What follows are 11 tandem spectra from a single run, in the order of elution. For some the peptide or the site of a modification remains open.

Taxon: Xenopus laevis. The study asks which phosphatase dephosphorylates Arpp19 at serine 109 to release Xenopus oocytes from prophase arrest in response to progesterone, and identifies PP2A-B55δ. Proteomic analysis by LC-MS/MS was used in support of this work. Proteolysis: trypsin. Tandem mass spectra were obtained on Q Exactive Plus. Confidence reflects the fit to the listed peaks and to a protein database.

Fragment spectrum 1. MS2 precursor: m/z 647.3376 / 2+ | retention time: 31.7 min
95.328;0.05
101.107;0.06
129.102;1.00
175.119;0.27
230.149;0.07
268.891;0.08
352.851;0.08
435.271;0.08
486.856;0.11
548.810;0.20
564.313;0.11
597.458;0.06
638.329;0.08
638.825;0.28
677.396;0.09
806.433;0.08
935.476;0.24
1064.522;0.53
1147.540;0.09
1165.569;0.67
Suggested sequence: KTEEEIEFLR - secure, 99%
Mods: none
Bond coverage: 8 of 9
Assignments:
101.107  a1
175.119  y1
230.149  b2
435.271  y3
564.313  y4
638.329  precursor-H2O^2+
638.825  precursor-NH3^2+
677.396  y5
806.433  y6
935.476  y7
1064.522  y8
1165.569  y9

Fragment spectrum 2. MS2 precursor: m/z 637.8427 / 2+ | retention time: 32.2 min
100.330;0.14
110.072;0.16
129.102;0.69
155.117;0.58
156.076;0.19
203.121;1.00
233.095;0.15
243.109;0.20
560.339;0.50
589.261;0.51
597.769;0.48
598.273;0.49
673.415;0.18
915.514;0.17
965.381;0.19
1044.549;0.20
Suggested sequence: VMENQLLQTAK - probable, 90%
Mods: none
Bond coverage: 4 of 10
Assignments:
129.102  y1-H2O
203.121  a2
560.339  y5
673.415  y6
915.514  y8
1044.549  y9

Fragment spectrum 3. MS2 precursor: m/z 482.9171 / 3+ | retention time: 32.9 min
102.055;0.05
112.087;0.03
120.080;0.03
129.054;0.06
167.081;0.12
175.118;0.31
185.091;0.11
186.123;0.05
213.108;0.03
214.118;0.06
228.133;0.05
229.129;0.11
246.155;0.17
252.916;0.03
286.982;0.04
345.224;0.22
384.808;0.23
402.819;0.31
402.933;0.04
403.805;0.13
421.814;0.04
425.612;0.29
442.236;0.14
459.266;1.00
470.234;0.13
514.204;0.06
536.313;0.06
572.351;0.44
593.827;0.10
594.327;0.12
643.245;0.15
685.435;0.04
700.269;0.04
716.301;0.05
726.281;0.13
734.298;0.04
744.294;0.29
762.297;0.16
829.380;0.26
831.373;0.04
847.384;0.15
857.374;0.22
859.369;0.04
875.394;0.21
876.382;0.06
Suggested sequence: EMDRETLINVAR - secure, 99%
Mods: none
Bond coverage: 8 of 11
Assignments:
102.055  a1
112.087  R-NH3 immonium
175.118  y1
186.123  internal NV-CO
214.118  internal NV
228.133  internal IN
229.129  y2-NH3
246.155  y2
345.224  y3
442.236  y4-NH3
459.266  y4
514.204  b4-H2O
536.313  y9^2+
572.351  y5
593.827  y10^2+
594.327  y10^2+ 13C
643.245  b5-H2O
685.435  y6
744.294  b6-H2O
762.297  b6
857.374  b7-H2O
875.394  b7

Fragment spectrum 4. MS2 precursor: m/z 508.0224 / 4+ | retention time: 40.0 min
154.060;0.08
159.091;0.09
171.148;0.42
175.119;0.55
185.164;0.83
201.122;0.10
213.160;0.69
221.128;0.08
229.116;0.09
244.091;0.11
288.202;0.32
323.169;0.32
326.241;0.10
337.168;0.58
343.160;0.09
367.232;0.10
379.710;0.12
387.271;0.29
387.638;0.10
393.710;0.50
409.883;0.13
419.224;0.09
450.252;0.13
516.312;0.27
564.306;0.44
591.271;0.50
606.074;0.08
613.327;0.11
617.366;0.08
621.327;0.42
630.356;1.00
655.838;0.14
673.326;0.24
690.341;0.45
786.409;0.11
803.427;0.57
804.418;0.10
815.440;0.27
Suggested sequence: RHNQHLLDLNSANEVLR - secure, 99%
Mods: none
Bond coverage: 10 of 16
Assignments:
175.119  y1
185.164  internal VL-CO
201.122  internal LD-CO
213.160  internal VL
229.116  internal LD
244.091  internal NE
288.202  y2
337.168  b5^2+
343.160  internal DLN
387.271  y3
393.710  b6^2+
450.252  b7^2+
516.312  y4
564.306  b9^2+
613.327  y5-NH3
621.327  b10^2+
630.356  y5
655.838  b11-H2O^2+
673.326  b5
786.409  b6

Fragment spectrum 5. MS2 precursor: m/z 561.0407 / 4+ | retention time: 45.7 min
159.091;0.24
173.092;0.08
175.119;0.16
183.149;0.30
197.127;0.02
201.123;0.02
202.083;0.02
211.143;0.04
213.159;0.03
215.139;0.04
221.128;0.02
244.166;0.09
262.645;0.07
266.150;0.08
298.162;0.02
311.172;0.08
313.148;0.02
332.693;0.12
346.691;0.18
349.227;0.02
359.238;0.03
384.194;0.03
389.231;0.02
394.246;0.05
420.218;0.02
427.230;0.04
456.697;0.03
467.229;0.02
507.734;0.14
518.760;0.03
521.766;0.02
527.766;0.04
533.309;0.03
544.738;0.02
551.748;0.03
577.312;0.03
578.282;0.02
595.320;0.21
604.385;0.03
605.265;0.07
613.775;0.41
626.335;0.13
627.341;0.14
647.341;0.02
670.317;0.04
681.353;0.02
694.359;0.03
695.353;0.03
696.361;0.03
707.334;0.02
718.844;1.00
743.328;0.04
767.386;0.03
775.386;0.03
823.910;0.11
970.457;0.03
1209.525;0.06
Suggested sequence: SNKPPAPLPLPDRDFEYER - secure, 99%
Mods: none
Bond coverage: 12 of 18
Assignments:
175.119  y1
183.149  internal PL-CO
202.083  b2
211.143  internal PL
262.645  b5^2+
266.150  internal PPA
298.162  b6^2+
313.148  b3-NH3
346.691  b7^2+
394.246  internal KPPA
427.230  b4
467.229  y3
507.734  y7^2+
577.312  b6-H2O
595.320  b6
605.265  y9-NH3^2+
613.775  y9^2+
670.317  y10^2+
718.844  y11^2+
743.328  y5
775.386  y12^2+
823.910  y13^2+
1209.525  y9-NH3

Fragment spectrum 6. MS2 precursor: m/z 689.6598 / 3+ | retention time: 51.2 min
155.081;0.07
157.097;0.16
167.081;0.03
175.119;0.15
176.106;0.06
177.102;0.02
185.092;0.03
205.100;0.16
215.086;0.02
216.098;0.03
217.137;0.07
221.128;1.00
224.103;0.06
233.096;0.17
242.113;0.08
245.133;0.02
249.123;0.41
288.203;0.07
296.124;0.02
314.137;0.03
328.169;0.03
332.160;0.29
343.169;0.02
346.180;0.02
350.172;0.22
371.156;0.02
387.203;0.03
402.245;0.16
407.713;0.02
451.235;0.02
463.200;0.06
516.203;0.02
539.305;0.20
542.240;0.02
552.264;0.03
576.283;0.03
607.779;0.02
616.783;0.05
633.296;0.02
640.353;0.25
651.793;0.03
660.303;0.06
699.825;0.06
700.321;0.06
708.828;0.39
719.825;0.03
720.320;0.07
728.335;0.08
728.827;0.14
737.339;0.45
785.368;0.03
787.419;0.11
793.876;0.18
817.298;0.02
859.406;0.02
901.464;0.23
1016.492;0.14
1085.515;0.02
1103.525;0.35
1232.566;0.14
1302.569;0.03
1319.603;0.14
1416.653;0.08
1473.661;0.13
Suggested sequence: TFTMLGPSESDNFTHNLR - secure, 99%
Mods: none
Bond coverage: 16 of 17
Assignments:
155.081  internal GP
157.097  internal PS-CO
167.081  internal PS-H2O
175.119  y1
185.092  internal PS
205.100  internal TM-CO
215.086  internal TM-H2O
217.137  internal ML-CO
221.128  a2
224.103  internal GPS-H2O
233.096  internal TM
242.113  internal GPS
245.133  internal ML
249.123  b2
288.203  y2
296.124  internal PSE-H2O
314.137  internal PSE
328.169  internal TML-H2O
332.160  b3-H2O
346.180  internal TML
350.172  b3
371.156  internal GPSE
402.245  y3
451.235  y7^2+
463.200  b4-H2O
539.305  y4
552.264  y9^2+
576.283  b5-H2O
607.779  y10-H2O^2+
616.783  y10^2+
640.353  y5
651.793  y11-NH3^2+
660.303  y11^2+
699.825  y12-H2O^2+
700.321  y12-NH3^2+
708.828  y12^2+
728.335  y13-H2O^2+
728.827  y13-NH3^2+
737.339  y13^2+
785.368  y14-NH3^2+
787.419  y6
793.876  y14^2+
859.406  y15^2+
901.464  y7
1016.492  y8
1085.515  y9-H2O
1103.525  y9
1232.566  y10
1302.569  y11-NH3
1319.603  y11
1416.653  y12
1473.661  y13

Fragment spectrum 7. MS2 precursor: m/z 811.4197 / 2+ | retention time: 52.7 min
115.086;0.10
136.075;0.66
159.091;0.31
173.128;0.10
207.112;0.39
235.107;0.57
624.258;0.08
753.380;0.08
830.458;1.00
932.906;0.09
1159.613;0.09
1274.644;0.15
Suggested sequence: YALDDTLPLSESGIK - probable, 90%
Mods: none
Bond coverage: 4 of 14
Organism: Xenopus laevis
Assignments:
136.075  Y immonium
207.112  a2
235.107  b2
830.458  y8
1159.613  y11
1274.644  y12

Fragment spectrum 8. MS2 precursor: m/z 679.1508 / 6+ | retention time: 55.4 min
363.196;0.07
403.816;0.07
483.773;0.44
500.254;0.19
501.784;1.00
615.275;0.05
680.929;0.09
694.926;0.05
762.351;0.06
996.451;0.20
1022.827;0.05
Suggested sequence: EENTEAPPHELTEEEKQQILHSEEFVSFFDHSTR - uncertain, 60% or none of these - uncertain, 40%
Assignments:
363.196  y3
500.254  y4
615.275  y5
762.351  y6
996.451  y8

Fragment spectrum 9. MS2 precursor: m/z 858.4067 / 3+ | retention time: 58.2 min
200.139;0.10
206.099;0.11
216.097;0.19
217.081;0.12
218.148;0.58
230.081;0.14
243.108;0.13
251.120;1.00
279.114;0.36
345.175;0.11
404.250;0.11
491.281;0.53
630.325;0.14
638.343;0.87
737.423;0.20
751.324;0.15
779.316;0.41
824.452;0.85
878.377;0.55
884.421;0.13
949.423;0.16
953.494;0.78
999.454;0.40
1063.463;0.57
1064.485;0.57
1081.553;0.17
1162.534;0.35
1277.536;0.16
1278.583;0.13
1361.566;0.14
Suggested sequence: MFTFDHVANVDTNQESVFSSVAK - secure, 99%
Mods: none
Bond coverage: 14 of 22
Assignments:
200.139  y2-H2O
216.097  internal TN
217.081  internal DT
218.148  y2
243.108  internal NQ
251.120  a2
279.114  b2
345.175  internal SSVA
404.250  y4
491.281  y5
638.343  y6
737.423  y7
751.324  a6
779.316  b6
824.452  y8
878.377  b7
949.423  b8
953.494  y9
1063.463  b9
1081.553  y10
1162.534  b10
1361.566  b12-NH3

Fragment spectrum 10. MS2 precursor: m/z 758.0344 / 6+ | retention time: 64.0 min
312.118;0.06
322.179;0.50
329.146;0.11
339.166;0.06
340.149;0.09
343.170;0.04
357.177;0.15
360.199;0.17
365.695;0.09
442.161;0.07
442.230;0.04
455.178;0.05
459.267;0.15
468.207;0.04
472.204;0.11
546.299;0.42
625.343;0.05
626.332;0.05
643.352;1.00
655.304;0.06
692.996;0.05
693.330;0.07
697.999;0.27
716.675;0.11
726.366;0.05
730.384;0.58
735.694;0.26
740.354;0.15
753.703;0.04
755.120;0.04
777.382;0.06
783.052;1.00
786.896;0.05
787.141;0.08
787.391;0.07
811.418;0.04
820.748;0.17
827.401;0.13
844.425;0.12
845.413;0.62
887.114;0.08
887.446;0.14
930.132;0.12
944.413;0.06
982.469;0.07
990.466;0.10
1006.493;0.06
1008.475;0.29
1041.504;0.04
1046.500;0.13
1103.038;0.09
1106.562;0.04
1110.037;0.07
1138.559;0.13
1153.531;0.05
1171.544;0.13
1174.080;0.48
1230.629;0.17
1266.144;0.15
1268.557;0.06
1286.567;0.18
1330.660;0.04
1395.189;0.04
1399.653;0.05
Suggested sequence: KHEAFESDLAAHQDRVEQIAAIAQELNELDYYDSPSVNAR - secure, 99%
Mods: none
Bond coverage: 20 of 39
Assignments:
322.179  y6^2+
329.146  internal AQE
339.166  internal VEQ-H2O
343.170  y3-NH3
357.177  internal VEQ
360.199  y3
365.695  y7^2+
442.161  internal DYY
442.230  internal EQIA
459.267  y4
472.204  internal NELD
546.299  y5
625.343  y6-H2O
626.332  y6-NH3
643.352  y6
697.999  b18^3+
730.384  y7
735.694  b19^3+
783.052  b21^3+
820.748  b22^3+
827.401  y8-H2O
844.425  b23^3+
845.413  y8
887.114  b24^3+
887.446  b24^3+ 13C
930.132  b25^3+
944.413  b8
982.469  b17^2+
990.466  y9-H2O
1008.475  y9
1046.500  b18^2+
1103.038  b19^2+
1138.559  b20^2+
1153.531  y10-H2O
1171.544  y10
1174.080  b21^2+
1230.629  b22^2+
1266.144  b23^2+
1268.557  y11-H2O
1286.567  y11
1399.653  y12

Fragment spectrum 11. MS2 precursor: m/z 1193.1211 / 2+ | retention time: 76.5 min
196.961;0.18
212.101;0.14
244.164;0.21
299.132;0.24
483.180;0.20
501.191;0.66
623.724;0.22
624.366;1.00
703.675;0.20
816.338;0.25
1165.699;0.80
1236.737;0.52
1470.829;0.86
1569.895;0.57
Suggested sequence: ESPNSSDVVSFAPFALLPSPVPK - probable, 90%
Mods: none
Bond coverage: 6 of 22
Assignments:
212.101  internal PN
244.164  y2
299.132  internal SPN
501.191  internal PNSSD
624.366  y6
816.338  b8
1165.699  y11
1236.737  y12
1470.829  y14
1569.895  y15